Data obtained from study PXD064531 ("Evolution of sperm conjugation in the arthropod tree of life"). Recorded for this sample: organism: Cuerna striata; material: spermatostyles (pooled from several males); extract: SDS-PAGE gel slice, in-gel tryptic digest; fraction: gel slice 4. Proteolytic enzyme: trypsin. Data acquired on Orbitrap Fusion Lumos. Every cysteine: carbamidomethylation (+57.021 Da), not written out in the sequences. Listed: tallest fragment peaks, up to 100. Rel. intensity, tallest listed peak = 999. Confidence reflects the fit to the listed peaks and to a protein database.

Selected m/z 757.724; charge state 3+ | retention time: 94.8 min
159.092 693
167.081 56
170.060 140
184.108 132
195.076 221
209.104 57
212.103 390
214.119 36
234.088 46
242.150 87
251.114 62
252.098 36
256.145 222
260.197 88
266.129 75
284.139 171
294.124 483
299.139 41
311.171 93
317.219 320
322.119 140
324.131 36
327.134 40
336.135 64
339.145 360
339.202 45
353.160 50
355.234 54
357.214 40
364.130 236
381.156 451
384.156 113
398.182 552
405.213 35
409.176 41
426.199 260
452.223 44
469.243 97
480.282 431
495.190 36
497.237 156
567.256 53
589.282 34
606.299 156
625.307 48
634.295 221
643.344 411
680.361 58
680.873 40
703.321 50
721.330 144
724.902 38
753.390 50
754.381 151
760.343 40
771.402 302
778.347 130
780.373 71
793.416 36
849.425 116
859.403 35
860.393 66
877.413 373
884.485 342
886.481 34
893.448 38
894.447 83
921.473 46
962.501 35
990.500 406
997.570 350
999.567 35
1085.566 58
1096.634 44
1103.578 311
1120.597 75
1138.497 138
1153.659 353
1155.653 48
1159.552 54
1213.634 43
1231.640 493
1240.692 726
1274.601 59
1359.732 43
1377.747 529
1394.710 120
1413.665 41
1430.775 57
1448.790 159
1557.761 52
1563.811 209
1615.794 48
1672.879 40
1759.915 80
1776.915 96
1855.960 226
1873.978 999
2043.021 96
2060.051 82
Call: NPWPNVDAHSGVLLQYYGLK
Probability: 0.99
Calculated mass: 2270.1484 Da
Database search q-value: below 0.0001
Precursor neutral mass: 2270.150 Da
Residues the ladder does not order: N1-P2, N5-V6, L19-K20
Assignments: 159.092 [imm W] | 184.108 [a2] | 195.076 [b2-NH3] | 209.104 [AH internal] | 212.103 [b2] | 214.119 [NV internal] | 242.150 [LQ internal] | 256.145 [PW-CO internal] | 260.197 [y2] | 284.139 [PW internal] | 299.139 [YY-CO internal] | 311.171 [PNV internal] | 317.219 [y3] | 324.131 [DAH internal] | 327.134 [YY internal] | 355.234 [LLQ internal] | 357.214 [SGVL internal] | 381.156 [b3-NH3] | 384.156 [YYG internal] | 398.182 [b3] | 405.213 [LQY internal] | 426.199 [PNVD internal] | 480.282 [y4] | 497.237 [YYGL internal] | 634.295 [PNVDAH internal] | 643.344 [y5] | 680.873 [y12-NH3^2] | 724.902 [y13^2] | 754.381 [y6-NH3] | 771.402 [y6] | 884.485 [y7] | 997.570 [y8] | 1096.634 [y9] | 1153.659 [y10] | 1240.692 [y11] | 1274.601 [b12] | 1359.732 [y12-H2O] | 1377.747 [y12] | 1430.775 [y13-H2O] | 1448.790 [y13] | 1563.811 [y14] | 1759.915 [y16-NH3] | 1776.915 [y16] | 1855.960 [y17-H2O] | 1873.978 [y17] | 2043.021 [y18-NH3] | 2060.051 [y18]